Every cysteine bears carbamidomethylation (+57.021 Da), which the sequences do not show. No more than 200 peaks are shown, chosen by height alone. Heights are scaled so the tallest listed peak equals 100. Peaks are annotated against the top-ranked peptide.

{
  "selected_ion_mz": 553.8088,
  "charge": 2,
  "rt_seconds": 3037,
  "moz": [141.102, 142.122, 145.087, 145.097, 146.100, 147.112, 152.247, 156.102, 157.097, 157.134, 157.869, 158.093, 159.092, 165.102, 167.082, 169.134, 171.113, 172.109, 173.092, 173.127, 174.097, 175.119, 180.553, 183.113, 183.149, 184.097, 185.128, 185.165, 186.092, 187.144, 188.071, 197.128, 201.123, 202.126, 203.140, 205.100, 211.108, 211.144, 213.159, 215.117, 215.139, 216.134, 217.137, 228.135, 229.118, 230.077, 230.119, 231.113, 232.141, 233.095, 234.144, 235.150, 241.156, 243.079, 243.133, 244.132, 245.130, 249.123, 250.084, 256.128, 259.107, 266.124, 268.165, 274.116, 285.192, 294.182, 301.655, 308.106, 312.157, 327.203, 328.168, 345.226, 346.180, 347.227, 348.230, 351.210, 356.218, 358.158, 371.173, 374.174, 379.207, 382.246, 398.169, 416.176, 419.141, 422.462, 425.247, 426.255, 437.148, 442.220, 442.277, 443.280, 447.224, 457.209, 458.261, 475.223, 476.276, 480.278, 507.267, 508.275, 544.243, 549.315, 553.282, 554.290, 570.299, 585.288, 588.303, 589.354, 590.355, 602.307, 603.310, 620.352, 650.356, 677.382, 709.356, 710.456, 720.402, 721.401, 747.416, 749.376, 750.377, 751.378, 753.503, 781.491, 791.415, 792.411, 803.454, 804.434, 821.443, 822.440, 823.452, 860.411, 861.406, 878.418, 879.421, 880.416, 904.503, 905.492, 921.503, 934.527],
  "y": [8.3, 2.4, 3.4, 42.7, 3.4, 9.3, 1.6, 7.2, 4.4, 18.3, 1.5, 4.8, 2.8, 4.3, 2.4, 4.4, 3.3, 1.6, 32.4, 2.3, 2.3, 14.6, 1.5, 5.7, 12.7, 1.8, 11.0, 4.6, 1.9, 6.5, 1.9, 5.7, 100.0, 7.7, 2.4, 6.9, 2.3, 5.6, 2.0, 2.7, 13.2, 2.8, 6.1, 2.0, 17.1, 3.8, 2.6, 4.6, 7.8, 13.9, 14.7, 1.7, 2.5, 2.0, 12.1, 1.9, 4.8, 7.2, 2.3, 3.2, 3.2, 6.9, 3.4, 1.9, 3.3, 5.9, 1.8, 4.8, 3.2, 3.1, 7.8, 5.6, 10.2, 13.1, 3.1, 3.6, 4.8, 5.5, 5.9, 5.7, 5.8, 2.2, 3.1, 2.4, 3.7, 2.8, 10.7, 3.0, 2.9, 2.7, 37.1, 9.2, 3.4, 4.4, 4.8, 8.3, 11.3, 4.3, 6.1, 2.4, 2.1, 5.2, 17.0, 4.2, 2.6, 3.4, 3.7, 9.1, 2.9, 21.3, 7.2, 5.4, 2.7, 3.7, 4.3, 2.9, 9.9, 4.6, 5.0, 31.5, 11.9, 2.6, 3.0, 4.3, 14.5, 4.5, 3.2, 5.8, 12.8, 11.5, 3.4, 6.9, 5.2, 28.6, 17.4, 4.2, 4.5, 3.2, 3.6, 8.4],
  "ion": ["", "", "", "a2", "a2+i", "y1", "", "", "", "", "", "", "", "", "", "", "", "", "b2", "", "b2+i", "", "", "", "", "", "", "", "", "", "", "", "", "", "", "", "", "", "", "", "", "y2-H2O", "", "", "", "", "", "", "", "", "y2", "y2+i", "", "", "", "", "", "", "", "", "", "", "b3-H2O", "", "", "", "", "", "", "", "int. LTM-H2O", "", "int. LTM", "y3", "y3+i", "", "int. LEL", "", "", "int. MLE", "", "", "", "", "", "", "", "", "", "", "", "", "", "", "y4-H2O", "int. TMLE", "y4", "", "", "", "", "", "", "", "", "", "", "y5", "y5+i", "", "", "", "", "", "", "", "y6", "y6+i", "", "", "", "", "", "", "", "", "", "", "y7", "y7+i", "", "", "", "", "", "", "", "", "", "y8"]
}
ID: TALTMLELSK, confident
Elemental formula: C48H87N11O16S
Theoretical neutral mass: 1105.6053 Da
Error: -2.0 ppm
Bonds covered: 8 of 9
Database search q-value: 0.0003
Species: Madurella mycetomatis
Stretches of unproven order: T1-A2
Probable second peptide in the scan: DIEFCPIGR, charge 2, m/z 553.77; its peaks: y1 at 175.12 | b2 at 229.12 | y2 at 232.14 | y3 at 345.23 | b3 at 358.16 | y4 at 442.28 | y5 at 602.31 | y6 at 749.38 | y7 at 878.42

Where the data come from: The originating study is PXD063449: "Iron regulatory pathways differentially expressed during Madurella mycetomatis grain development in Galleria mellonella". Material from Madurella mycetomatis was analysed. The sample: strain: MM55; material: mycelia; treatment: iron limitation; time: 7 days; medium: iron-deplete yeast nitrogen base with glucose and glutamine, pH 6.5; extract: SDS lysate, FASP tryptic digest. The sample was digested using trypsin. MS instrument: Q Exactive | fragmentation: HCD.